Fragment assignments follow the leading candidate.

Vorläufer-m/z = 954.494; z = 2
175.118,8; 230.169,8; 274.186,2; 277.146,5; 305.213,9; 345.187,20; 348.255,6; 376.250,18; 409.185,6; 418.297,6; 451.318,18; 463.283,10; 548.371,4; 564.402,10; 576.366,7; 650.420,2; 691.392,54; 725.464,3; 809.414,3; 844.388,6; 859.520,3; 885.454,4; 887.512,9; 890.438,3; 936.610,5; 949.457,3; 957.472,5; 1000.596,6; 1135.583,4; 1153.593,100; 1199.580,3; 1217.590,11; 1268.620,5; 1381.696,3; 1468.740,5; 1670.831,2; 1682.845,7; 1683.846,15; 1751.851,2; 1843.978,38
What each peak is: y1 (175.12); y3 (409.19); y11 (1217.59); b1 (376.25); b2 (463.28); b3 (576.37); b4 (691.39); b6 (887.51); b7 (1000.60); y3-CH4SO (345.19); y8-CH4SO (844.39); y9-CH4SO (957.47); y11-CH4SO (1153.59); y11-H2O (1199.58); y12-CH4SO (1268.62); y13-CH4SO (1381.70); y14-CH4SO (1468.74); a1 (348.26); a3 (548.37); a6 (859.52); cleaved tag (305.21)
Assignment: (tmtpro)-ASLDPVLGQAQDSM(ox)R
Confidence: 99%
Could also be: none
Mods: a TMTpro tag on the N-terminus and oxidation on M14
Chemical formula: C73[13C]7H135N21[15N]2O28S
Calculated monoisotopic mass: 1906.9743 Da
Explained intensity: 68%
Bond coverage: 8 of 14
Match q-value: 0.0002
Source protein: ATP-binding cassette sub-family A member 7 (Abca7, Q91V24)
Protein positions: 164-178
Observed mass: 1906.973 Da

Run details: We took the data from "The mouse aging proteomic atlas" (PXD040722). This sample is of Mus musculus origin. The sample: strain: C57BL/6J; genotype: wild type; mixed in run: ages 6, 15, 24 and 30 months. Digestion protease: trypsin. What were the spectra measured on? Orbitrap Fusion Lumos.